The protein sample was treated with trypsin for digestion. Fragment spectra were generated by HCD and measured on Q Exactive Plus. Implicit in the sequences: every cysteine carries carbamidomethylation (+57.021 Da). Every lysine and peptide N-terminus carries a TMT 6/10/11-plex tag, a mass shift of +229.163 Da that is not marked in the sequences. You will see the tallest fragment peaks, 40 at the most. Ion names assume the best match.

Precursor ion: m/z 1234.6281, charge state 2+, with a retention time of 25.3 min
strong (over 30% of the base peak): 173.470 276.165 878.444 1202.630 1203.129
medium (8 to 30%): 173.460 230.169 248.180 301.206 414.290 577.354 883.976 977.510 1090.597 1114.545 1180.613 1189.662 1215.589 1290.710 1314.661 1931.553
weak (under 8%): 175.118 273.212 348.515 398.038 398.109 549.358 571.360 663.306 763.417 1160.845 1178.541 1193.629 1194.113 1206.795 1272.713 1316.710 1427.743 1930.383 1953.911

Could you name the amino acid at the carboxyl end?
Arginine, R.

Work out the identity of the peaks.
175.12 = y1 +R; 276.17 = y2 +T; 663.31 = y6; 1178.54 = y11; 301.21 = b1 +A; 414.29 = b2 +L; 577.35 = b3 +Y; 763.42 = b5 +GE; 878.44 = b6 +D; 977.51 = b7 +V; 1090.60 = b8 +I; 1189.66 = b9 +V; 1290.71 = b10 +T; 1114.55 = y11-CH4SO; 1215.59 = y12-CH4SO; 1314.66 = y13-CH4SO; 1427.74 = y14-CH4SO; 273.21 = a1; 549.36 = a3; 1202.63 = p-CH4SO(2+); 230.17 = whole tag; 1203.13 = p-CH4SO(2+) iso1

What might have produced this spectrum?
1. ALYGEDVIVTPGIM[Oxidation]TGNTDTR [98%]

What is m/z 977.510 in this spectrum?
For m/z 977.510, the assignment is b7: the first 7 residues (ALYGEDV), charge 1+.

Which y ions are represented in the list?
y1, y2, y6 and y11.

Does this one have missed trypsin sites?
There are none.

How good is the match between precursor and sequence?
Calculation gives m/z 1234.6306, hence an error of -2.1 ppm.